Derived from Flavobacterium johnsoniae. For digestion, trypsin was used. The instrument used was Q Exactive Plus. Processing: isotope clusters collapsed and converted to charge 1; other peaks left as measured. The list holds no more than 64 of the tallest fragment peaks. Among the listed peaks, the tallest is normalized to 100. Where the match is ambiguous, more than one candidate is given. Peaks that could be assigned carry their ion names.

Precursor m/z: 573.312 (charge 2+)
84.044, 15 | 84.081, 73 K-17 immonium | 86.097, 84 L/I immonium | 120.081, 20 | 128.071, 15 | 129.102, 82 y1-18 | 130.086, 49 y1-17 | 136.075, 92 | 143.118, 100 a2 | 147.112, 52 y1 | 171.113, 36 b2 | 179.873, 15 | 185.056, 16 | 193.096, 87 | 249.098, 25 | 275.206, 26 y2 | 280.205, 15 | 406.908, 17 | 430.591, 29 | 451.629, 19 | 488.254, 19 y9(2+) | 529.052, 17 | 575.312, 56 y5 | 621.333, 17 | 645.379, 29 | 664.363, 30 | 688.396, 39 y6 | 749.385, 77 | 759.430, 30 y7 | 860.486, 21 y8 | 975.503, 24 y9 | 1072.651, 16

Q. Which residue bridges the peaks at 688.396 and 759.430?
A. Peak-to-peak difference 71.034; matches alanine (A), residue mass 71.037.

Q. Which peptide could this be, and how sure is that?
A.
- GLDTAIANDKK (very strong)

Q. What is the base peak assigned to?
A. Peak m/z 143.118 -> a2: the first 2 residues (GL), charge 1+, minus CO.

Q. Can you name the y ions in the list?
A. y1, y2, y5, y6, y7, y8 and y9.

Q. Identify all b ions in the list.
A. b2.

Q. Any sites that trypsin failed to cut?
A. Cleavage did not occur after K10; the total is 1.